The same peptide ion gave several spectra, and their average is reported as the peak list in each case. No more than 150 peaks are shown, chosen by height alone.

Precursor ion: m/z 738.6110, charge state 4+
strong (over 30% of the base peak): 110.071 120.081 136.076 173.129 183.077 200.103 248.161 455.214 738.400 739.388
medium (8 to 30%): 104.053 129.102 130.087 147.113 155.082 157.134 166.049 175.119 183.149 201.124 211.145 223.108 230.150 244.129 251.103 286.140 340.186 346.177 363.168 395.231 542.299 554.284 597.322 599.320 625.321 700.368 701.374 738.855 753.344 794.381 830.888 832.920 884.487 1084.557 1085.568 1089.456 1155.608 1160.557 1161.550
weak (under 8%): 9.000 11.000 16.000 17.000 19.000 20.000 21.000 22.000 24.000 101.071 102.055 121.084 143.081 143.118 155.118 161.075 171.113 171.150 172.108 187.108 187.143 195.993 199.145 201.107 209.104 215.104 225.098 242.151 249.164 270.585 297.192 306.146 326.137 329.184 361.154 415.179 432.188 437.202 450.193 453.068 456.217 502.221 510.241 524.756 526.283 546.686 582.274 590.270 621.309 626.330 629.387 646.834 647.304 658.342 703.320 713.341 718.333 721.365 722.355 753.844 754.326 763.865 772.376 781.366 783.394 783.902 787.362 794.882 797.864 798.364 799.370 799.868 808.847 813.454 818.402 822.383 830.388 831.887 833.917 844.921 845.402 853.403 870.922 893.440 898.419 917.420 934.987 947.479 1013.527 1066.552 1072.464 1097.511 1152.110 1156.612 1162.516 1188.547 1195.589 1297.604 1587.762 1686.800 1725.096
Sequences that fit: {"AQYSIAGMTSGVVVGTDHAAEAITGFFTK with a sodium ion in place of a proton (+21.982 Da); the site is not settled": "99%"}
Protein: NH(3)-dependent NAD(+) synthetase (nadE, P18843); Residues: 145-173; Species: Escherichia coli
Marked peaks: imm Q at 101.071, imm E at 102.055, imm M at 104.053, imm H at 110.071, imm F at 120.081, imm F M+1 at 121.084, y1-H2O at 129.102, y1-NH3 at 130.087, imm Y at 136.076, int AA at 143.081, y1 at 147.113, int VV-CO at 171.150, a2 at 172.108, int SI-CO at 173.129, b2-NH3 at 183.077, int VV at 199.145, b2 at 200.103, b2 M+1 at 201.107, int SI at 201.124, int HA at 209.104, int YS-CO at 223.108, y2-H2O at 230.150, int IAG at 242.151, int SGV at 244.129, y2 at 248.161, y2 M+1 at 249.164, int YS at 251.103, int TGF at 306.146, int SIAG at 329.184, int AGMT at 361.154, b3 at 363.168, y3 at 395.231, b4-H2O at 432.188, b4 at 450.193, y4 at 542.299, y5 at 599.320, y12++ at 646.834, y6 at 700.368, y6 M+1 at 701.374, y15++ at 794.381, y15++ M+1 at 794.882, y7 at 813.454, b8 at 822.383, y8 at 884.487, y17++ at 893.440, y9 at 1013.527, y10-H2O at 1066.552, y10 at 1084.557, y10 M+1 at 1085.568, y11 at 1155.608, y11 M+1 at 1156.612, y15 at 1587.762, y16 at 1686.800

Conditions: The sample was taken from Escherichia coli. Fragmentation type: HCD.